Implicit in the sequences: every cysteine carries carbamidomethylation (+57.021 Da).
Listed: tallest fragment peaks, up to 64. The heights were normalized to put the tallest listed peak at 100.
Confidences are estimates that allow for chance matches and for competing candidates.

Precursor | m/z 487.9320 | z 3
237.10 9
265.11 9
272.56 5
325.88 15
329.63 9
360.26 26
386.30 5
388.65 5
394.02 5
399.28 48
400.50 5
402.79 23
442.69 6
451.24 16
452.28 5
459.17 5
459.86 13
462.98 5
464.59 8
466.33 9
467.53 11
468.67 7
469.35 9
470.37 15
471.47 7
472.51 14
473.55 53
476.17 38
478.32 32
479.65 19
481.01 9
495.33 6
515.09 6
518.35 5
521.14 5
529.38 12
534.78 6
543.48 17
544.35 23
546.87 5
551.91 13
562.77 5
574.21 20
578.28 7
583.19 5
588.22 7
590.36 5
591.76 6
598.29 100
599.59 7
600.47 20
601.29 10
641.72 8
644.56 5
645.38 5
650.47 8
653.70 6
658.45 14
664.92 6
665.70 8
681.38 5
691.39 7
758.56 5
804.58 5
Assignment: K[+43.0058]KDFELNALNAR
Estimated probability: 0.55
Runners-up: KK[+43.0058]DFELNALNAR (0.15); [+43.0058]-KKDFELNALNAR (0.15)
Localization is not certain.
Protein: Myosin-7 (Myh7, Q91Z83); Organism: Mus musculus; Neutral mass: 1460.774 Da
Fragment annotation (best match):
329.63: y6^2
360.26: y3
386.30: y7^2
402.79: b6^2
459.86: b7^2
473.55: y4
495.33: b8^2
544.35: y5
551.91: b9^2
644.56: b11^2
658.45: y6
691.39: b5
804.58: b6

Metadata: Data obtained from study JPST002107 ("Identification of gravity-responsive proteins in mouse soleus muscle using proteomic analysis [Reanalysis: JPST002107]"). Origin (species): Mus musculus. The proteins underwent trypsin digestion. Acquisition instrument: LTQ Orbitrap Elite. Fragments were measured at unit resolution, so match them within 0.5 m/z.